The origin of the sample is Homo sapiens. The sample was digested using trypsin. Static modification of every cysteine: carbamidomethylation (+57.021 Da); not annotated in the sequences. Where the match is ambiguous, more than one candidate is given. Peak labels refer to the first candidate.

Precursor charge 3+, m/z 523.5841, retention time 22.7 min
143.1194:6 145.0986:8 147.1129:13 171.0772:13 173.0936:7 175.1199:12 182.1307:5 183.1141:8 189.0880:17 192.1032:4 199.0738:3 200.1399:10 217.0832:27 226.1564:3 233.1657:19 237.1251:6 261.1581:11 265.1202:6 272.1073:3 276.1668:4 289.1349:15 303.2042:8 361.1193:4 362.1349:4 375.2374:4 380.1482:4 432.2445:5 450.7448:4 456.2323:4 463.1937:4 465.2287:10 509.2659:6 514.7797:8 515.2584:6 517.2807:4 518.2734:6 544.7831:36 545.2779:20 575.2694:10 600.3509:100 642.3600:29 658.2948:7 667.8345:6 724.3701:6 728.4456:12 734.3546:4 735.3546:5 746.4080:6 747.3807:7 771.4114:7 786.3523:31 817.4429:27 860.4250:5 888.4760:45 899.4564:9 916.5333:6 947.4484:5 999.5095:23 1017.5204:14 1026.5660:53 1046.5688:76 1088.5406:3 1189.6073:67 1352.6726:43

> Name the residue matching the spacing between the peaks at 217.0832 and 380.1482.
The distance between the peaks is 163.0650, which fits the residue mass of tyrosine (Y), 163.0633.

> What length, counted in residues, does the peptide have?
Residues: 13.

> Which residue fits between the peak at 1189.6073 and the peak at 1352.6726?
A residue mass of 163.0633, that of tyrosine (Y), matches the observed gap of 163.0653.

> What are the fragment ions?
internal-TA-CO at 145.0986, internal-TA at 173.0936, y1 at 175.1199, a2 at 189.0880, b2-H2O at 199.0738, b2 at 217.0832, internal-KP at 226.1564, internal-YT-CO at 237.1251, internal-YT at 265.1202, y2 at 276.1668, internal-CK at 289.1349, internal-AEC at 361.1193, b3-H2O at 362.1349, y3 at 375.2374, b3 at 380.1482, y8^2 at 509.2659, y9^2 at 544.7831, y5 at 600.3509, y11-H2O^2 at 667.8345, y6 at 728.4456, y12^2 at 734.3546, y7 at 888.4760, y8-H2O at 999.5095, y8 at 1017.5204, y10 at 1189.6073, y11 at 1352.6726

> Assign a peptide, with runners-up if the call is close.
TDYTAECKPQVTR
Confidence: near certain
Alternatives: none

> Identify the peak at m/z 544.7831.
Ion: y9^2. m/z: 544.7831. Corresponds to the last 9 residues (AECKPQVTR), charge 2+.

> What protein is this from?
Vitronectin (VTN, P04004), residues 52 to 64.